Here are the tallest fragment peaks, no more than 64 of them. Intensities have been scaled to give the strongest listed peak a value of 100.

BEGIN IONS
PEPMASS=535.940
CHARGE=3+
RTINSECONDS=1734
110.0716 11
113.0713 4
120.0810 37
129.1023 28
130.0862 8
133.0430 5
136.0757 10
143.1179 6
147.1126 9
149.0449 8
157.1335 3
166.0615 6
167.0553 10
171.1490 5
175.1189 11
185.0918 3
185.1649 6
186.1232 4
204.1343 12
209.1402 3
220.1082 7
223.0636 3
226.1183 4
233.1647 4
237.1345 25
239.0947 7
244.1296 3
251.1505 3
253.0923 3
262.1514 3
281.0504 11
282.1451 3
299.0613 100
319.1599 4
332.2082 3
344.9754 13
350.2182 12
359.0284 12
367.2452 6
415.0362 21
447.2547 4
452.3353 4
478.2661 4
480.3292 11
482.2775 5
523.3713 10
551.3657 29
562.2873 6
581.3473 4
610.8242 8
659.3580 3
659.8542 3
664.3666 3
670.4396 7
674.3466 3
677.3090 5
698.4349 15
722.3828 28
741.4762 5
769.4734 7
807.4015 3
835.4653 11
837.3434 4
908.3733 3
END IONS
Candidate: RPLLAFAC(+57.02)DDKDGK
Certainty: near certain, 99%
Intensity explained: 44%
Backbone bonds with an ion: 11 of 13
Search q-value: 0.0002
Neutral mass: 1604.798 Da
Residues the ladder does not order: R1-L3
Peaks accounted for: {"120.0810": "immonium F", "551.3657": "b5", "129.1023": "y1-18", "237.1345": "b2-17", "698.4349": "b6", "350.2182": "b3-17", "204.1343": "y2", "175.1189": "b3-18^2", "480.3292": "b4", "523.3713": "a5", "147.1126": "y1", "130.0862": "y1-17", "670.4396": "a6", "769.4734": "b7", "367.2452": "b3", "562.2873": "y5", "741.4762": "a7", "677.3090": "y6", "133.0430": "immonium C(cam)", "447.2547": "y4", "837.3434": "y7", "319.1599": "y3", "186.1232": "y2-18", "452.3353": "a4", "908.3733": "y8"}

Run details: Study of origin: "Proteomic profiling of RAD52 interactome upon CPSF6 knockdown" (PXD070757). The sample was obtained from Homo sapiens. Recorded for this sample: strain: HEK293T; material: cells; treatment: RAD52-FLAG bait; extract: anti-FLAG immunoprecipitation. The peptides result from digestion with trypsin. Peptides were fragmented with HCD and the spectra were recorded on Q Exactive.